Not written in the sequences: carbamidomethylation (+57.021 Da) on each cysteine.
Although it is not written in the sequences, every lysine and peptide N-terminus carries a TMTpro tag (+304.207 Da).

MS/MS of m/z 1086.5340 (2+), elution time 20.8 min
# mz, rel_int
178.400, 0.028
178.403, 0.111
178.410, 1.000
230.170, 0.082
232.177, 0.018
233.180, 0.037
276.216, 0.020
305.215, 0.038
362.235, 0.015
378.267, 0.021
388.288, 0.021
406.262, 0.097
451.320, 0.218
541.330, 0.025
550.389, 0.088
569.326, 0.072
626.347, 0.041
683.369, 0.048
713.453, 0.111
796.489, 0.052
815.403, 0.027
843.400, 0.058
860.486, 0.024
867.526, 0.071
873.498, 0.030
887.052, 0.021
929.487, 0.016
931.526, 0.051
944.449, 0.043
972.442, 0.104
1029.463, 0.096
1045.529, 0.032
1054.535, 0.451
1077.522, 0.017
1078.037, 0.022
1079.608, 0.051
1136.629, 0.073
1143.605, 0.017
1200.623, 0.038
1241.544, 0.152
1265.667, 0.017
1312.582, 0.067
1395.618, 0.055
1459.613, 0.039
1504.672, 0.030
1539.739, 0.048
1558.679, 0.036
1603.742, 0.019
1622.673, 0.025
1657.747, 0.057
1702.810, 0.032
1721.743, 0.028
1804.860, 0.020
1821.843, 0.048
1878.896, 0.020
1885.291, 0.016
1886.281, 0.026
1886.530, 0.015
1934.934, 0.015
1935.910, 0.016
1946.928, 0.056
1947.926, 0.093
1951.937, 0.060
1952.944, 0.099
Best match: TYGGCEGPDAM[Oxidation]YVK 0.99
Modifications: oxidation on M11; Error: +0.5 ppm; Intensity explained: 56%; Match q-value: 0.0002; Protein match: Elongin-C (ELOC, Q15369); Location: 7-20; Neutral mass: 2171.053 Da
Annotation: 305.215 = cleaved tag | 378.267 = a1 | 406.262 = b1 | 451.320 = y1 | 541.330 = a2 | 550.389 = y2 | 569.326 = b2 | 626.347 = b3 | 683.369 = b4 | 713.453 = y3 | 796.489 = y4-64 | 815.403 = a5 | 843.400 = b5 | 860.486 = y4 | 867.526 = y5-64 | 931.526 = y5 | 944.449 = a6 | 972.442 = b6 | 1029.463 = b7 | 1054.535 = precursor-64^2+ | 1077.522 = precursor-18^2+ | 1079.608 = y7-64 | 1136.629 = y8-64 | 1143.605 = y7 | 1200.623 = y8 | 1241.544 = b9 | 1265.667 = y9-64 | 1312.582 = b10 | 1395.618 = b11-64 | 1459.613 = b11 | 1539.739 = y12-64 | 1558.679 = b12-64 | 1603.742 = y12 | 1622.673 = b12 | 1657.747 = b13-64 | 1702.810 = y13-64 | 1721.743 = b13

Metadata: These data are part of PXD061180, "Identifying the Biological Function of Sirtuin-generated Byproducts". Sample origin: Homo sapiens. Experimental condition: strain: HCT116; material: cell lysate; extract: soluble fraction after 48-58 °C heat gradient; multiplexed treatments: water control, O-acetyl-ADP-ribose, ADP-ribose, nicotinamide, NAD, AMP (1 mM each). enzyme=trypsin. Instrument: Orbitrap Fusion Lumos; fragmentation: HCD.